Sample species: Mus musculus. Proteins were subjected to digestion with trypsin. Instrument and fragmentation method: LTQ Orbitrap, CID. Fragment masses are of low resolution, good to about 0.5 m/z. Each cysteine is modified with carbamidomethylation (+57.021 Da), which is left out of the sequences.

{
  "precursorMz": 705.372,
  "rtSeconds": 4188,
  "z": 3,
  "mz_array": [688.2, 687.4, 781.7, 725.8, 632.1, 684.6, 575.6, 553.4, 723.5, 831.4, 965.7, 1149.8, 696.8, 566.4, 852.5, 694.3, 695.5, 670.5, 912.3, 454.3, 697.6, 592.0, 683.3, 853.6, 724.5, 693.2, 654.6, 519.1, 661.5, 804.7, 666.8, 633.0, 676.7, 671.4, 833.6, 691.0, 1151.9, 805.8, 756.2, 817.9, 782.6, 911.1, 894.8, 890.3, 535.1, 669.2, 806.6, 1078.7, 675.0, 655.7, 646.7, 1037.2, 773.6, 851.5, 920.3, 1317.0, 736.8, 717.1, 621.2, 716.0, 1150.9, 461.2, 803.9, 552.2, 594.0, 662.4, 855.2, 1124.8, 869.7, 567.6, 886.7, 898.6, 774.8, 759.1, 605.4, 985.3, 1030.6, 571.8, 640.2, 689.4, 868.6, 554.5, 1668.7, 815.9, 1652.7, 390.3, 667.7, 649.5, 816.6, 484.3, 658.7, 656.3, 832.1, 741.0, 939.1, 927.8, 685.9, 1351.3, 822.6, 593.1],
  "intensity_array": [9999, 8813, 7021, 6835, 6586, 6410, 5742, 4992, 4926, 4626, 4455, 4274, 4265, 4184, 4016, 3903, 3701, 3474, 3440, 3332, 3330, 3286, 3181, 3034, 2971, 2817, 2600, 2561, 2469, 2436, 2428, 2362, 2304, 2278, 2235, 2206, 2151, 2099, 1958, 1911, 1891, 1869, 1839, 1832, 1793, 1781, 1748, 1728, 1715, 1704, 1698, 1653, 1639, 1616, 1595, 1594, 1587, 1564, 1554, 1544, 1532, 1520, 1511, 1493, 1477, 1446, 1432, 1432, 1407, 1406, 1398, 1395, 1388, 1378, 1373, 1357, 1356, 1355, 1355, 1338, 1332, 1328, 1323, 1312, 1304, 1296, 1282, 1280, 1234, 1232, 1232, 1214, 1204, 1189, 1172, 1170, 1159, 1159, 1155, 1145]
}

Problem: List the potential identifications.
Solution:
* TLLGSHGQELLIEGLVCM(ox)K (99%)

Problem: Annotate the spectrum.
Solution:
454.3 y3
519.1 b10^2
553.4 y4
554.5 y4 iso1
566.4 b11-18^2
575.6 b11^2
632.1 b12^2
649.5 y5-17 or b7-17
696.8 b13^2
716.0 b14-18^2 or y12-18^2
723.5 y6
724.5 y6 iso1
781.7 b15^2
831.4 b16^2
852.5 y7
911.1 b17^2
965.7 y8
1078.7 y9
1149.8 b11
1150.9 b11 iso1